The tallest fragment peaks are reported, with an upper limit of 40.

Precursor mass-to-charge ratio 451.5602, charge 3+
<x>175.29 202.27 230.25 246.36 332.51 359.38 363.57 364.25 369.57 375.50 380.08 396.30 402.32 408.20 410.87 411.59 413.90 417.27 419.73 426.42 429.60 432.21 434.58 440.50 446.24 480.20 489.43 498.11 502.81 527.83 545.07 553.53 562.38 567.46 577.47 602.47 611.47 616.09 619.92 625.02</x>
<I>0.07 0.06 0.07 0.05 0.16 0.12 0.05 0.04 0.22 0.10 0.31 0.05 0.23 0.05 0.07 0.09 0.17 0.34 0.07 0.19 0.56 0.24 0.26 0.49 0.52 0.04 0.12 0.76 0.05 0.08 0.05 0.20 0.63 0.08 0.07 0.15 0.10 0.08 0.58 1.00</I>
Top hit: NDEHVRNELAR
Estimated confidence: high
Mass error: -0.4 ppm | Matched intensity: 46% | Cleavages seen: 8 of 10 | Measured neutral mass: 1351.659 Da | Order taken from the database: E3-H4, N7-E8
Identified fragments: y1 at 175.29 | y2 at 246.36 | y3 at 359.38 | y5 at 602.47 | y6++ at 380.08 | y7++ at 429.60 | y9++ at 562.38 | y9+++ at 375.50 | y10++ at 619.92 | y10+++ at 413.90 | b2 at 230.25 | y9-H2O++ at 553.53 | a2 at 202.27 | y8+++ or b8+++ at 332.51 | y8++ or b8++ at 498.11

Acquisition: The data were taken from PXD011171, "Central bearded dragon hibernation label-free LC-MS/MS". In terms of species, the sample is from Pogona vitticeps. enzyme=trypsin. Instrument for these spectra: Orbitrap Fusion Lumos. Expect fragment mass errors of up to 0.5 m/z.